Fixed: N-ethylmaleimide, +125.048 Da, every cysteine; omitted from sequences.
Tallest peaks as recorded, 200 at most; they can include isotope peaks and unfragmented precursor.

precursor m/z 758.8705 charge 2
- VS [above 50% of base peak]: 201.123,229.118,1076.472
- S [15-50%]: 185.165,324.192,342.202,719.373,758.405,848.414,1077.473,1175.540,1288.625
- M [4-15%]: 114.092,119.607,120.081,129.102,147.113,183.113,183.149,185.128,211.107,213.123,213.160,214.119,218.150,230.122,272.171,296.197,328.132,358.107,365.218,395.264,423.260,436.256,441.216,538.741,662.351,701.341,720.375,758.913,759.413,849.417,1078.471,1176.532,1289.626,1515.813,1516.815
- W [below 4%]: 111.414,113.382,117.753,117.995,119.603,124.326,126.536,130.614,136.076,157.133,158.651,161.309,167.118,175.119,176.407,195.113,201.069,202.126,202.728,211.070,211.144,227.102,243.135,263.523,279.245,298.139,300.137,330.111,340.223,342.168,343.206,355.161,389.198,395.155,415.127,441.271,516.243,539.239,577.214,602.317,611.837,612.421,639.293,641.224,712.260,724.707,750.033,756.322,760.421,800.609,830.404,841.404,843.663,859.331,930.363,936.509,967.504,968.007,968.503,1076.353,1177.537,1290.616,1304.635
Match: EVLVCEGPEAFAK (99%)
Elemental formula: C68H105N15O22S
Explained intensity: 72%
Cleavages seen: 10 of 12
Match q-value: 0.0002
Fragment matches:
- 1076.472: y9
- 229.118: b2
- 201.123: a2
- 1175.540: y10
- 342.202: b3
- 719.373: y7
- 324.192: b3-H2O
- 1077.473: y9 M+1
- 848.414: y8
- 1288.625: y11
- 185.165: int. VL-CO
- 213.160: int. VL
- 1078.471: y9 M+2
- 662.351: y6
- 436.256: y4
- 365.218: y3
- 211.107: b2-H2O
- 538.741: y9^2
- 423.260: b4-H2O
- 120.081: Imm-F
- 720.375: y7 M+1
- 1289.626: y11 M+1
- 358.107: int. CE
- 147.113: y1
- 129.102: y1-H2O
- 218.150: y2
- 328.132: int. VC
- 849.417: y8 M+1
- 441.216: int. LVC
- 230.122: b2 M+1
- 830.404: y8-H2O
- 355.161: int. GPEA
- 300.137: int. VC-CO
- 343.206: b3 M+1
- 539.239: y9^2 M+1
- 298.139: int. PEA
- 227.102: int. PE
- 415.127: int. CEG
- 202.126: a2 M+1
- 330.111: int. CE-CO
- 441.271: b4
- 516.243: int. PEAFA

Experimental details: Sample origin: Drosophila melanogaster. Recorded for this sample: strain: S2R+; material: cells; genotype: control knockdown (lacZ dsRNA). Peptides were generated by digestion with trypsin. Fragment spectra were generated by HCD and measured on Q Exactive Plus.